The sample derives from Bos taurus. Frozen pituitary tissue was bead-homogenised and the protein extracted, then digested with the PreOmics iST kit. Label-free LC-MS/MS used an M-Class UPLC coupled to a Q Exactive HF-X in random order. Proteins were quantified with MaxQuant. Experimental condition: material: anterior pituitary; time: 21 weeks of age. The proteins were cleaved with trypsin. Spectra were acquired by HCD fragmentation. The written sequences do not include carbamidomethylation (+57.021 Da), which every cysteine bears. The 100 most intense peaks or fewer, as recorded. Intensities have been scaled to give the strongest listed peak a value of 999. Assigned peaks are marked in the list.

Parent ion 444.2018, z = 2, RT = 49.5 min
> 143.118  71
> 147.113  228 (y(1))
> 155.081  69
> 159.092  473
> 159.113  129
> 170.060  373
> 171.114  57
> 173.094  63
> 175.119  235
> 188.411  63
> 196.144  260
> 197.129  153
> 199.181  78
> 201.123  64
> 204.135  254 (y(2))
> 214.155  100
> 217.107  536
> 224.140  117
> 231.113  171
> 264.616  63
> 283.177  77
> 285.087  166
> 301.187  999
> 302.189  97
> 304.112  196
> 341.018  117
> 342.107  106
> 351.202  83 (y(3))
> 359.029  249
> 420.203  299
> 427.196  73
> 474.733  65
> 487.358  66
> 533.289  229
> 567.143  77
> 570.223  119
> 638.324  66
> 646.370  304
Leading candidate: EFEMFGK
Reliability: 0.90
Formula: C41H58N8O12S
Intensity explained: 8%
Bond coverage: 3 of 6
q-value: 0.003
Stretches of unproven order: E1-M4